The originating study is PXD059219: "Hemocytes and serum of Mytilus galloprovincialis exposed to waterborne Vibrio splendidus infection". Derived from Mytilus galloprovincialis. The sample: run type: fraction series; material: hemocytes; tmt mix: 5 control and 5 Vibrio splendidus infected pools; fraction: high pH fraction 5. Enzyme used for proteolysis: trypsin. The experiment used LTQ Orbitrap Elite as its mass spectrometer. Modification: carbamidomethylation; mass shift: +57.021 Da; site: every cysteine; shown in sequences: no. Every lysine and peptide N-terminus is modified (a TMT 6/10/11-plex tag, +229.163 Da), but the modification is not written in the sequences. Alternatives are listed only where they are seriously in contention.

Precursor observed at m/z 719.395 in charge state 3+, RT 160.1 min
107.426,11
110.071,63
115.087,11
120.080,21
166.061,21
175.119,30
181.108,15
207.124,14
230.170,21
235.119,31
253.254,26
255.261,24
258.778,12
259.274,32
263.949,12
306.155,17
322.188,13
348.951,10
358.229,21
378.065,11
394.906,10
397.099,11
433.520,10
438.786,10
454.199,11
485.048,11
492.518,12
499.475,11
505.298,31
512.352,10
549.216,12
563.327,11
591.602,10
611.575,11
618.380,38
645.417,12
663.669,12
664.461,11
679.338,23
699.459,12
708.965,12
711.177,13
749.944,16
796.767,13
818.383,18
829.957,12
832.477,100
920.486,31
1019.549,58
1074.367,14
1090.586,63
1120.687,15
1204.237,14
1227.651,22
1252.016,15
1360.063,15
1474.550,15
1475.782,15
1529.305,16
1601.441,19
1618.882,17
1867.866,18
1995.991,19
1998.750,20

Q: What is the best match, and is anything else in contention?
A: QFIVDPHAVQIVEEFR [0.99]

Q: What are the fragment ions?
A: 110.071 -> imm(H), 120.080 -> imm(F), 175.119 -> y1, 207.124 -> int PH-CO, 230.170 -> intact tag, 235.119 -> int PH, 306.155 -> int PHA, 322.188 -> y2, 358.229 -> b1, 505.298 -> b2, 618.380 -> b3, 679.338 -> y5, 832.477 -> b5, 920.486 -> y7, 1019.549 -> y8, 1090.586 -> y9, 1227.651 -> y10